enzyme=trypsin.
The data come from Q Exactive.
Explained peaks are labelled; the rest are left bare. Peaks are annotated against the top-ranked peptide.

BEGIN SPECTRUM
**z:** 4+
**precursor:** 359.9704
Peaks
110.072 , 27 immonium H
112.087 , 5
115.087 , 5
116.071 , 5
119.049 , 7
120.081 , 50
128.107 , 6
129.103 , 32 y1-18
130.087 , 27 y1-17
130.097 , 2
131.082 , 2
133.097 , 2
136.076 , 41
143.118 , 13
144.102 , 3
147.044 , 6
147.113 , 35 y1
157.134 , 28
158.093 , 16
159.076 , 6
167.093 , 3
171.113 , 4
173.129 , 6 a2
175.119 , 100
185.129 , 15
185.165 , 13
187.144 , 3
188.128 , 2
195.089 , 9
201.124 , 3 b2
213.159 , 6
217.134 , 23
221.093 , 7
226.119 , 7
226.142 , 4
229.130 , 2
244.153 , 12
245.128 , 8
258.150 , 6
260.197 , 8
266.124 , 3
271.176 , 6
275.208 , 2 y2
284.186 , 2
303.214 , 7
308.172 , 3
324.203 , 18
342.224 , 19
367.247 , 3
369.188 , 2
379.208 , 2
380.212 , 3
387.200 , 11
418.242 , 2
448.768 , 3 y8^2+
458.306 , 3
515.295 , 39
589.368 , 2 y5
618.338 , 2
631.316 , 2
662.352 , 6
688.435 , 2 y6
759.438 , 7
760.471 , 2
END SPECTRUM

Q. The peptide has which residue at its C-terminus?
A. K, lysine.

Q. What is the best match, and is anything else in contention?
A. VTGLIGHAVSLNKK
Probability: 99%

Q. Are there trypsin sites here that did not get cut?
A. The peptide has 1, after K13.

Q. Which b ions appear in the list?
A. b2.

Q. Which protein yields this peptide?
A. Protein transport protein sec23 (sec23-1, Q9C284), residues 420 to 433.

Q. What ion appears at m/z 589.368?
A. Assignment for m/z 589.368: y5, i.e. the last 5 residues (SLNKK), charge 1+.